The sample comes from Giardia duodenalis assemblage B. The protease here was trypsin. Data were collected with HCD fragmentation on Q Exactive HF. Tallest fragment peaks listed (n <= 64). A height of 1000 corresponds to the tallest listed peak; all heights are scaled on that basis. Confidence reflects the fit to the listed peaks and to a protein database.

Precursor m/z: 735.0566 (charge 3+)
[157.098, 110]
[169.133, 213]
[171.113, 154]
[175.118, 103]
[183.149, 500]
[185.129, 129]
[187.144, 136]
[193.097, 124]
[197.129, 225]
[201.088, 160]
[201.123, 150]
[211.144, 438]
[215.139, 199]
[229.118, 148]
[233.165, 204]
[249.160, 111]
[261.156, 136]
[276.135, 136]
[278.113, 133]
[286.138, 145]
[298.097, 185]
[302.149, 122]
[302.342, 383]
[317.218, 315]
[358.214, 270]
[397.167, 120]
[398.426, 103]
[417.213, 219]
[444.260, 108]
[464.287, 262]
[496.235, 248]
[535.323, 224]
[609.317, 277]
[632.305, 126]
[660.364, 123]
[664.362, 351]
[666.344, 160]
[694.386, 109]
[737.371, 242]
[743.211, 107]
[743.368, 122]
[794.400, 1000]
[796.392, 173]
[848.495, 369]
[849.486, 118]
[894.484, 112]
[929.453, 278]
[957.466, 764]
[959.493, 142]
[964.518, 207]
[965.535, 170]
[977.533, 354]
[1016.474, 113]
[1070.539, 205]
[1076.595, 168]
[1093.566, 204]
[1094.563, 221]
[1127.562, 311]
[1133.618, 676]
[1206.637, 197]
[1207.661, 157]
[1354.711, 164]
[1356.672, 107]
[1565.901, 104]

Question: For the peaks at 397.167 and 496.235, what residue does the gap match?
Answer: The spacing of 99.068 matches valine (V), whose residue mass is 99.068.

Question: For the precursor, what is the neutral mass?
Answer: In daltons, 2202.148, from (m/z − 1.00728) × 3.

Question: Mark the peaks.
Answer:
m/z 317.218: y3
m/z 464.287: y4
m/z 535.323: y5
m/z 664.362: y6
m/z 848.495: y8
m/z 977.533: y9
m/z 1076.595: y10
m/z 1133.618: y11
m/z 298.097: b2
m/z 397.167: b3
m/z 496.235: b4
m/z 609.317: b5
m/z 666.344: b6
m/z 737.371: b7
m/z 794.400: b8
m/z 957.466: b9
m/z 1070.539: b10
m/z 1127.562: b11
m/z 157.098: internal GV
m/z 171.113: internal IG
m/z 185.129: internal LA
m/z 201.088: internal AE
m/z 201.123: internal VE-CO
m/z 229.118: internal VE
m/z 276.135: internal AFG
m/z 286.138: internal GVE

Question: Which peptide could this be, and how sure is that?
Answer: HC(+57.02)VVIGAGYIGVELAEAFGLK
ID confidence: very strong
Other possibilities: nothing close

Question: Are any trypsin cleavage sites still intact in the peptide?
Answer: Zero missed sites.